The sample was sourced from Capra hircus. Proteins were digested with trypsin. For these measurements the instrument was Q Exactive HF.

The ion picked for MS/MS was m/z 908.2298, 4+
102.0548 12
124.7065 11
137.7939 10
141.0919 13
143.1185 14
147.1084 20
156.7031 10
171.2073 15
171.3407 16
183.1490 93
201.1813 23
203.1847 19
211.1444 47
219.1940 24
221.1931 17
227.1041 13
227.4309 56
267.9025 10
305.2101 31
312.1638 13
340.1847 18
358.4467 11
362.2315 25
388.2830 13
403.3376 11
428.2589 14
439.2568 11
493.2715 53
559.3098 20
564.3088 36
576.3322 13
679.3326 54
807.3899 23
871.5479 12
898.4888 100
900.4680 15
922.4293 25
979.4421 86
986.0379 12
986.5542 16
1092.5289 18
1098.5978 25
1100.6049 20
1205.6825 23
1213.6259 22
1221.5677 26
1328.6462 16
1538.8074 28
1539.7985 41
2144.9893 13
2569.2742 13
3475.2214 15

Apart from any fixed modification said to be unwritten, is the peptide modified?
Yes, the following: an iTRAQ 8-plex tag on the N-terminus and an iTRAQ 8-plex tag on K14.

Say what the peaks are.
| m/z | ion |
|---|---|
| 102.0548 | imm. E |
| 183.1490 | internal PI-CO |
| 211.1444 | internal PI |
| 227.1041 | internal EP |
| 305.2101 | intact tag |
| 312.1638 | y3-NH3+ |
| 340.1847 | internal LEP |
| 362.2315 | b1+ |
| 428.2589 | y4+ |
| 439.2568 | internal PIID |
| 493.2715 | b2+ |
| 559.3098 | y5+ |
| 564.3088 | b3+ |
| 679.3326 | b4+ |
| 807.3899 | b5+ |
| 871.5479 | internal PIIDK(+304.21) |
| 898.4888 | y8+ |
| 922.4293 | b6+ |
| 979.4421 | b7+ |
| 986.0379 | y15++ |
| 1092.5289 | b8+ |
| 1098.5978 | y10+ |
| 1213.6259 | y11+ |
| 1221.5677 | b9+ |
| 1328.6462 | y12+ |
| 1538.8074 | y14+ |
| 1539.7985 | y14+ M+1 |

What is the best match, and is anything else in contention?
(+304.21)-GMADQDGLEPIIDK(+304.21)PLDDSLPLEMVGPR (99%)

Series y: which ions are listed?
y4, y5, y8, y10, y11, y12, y14 and y15.

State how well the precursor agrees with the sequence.
By calculation the m/z is 908.2308, which means an error of -1.1 ppm.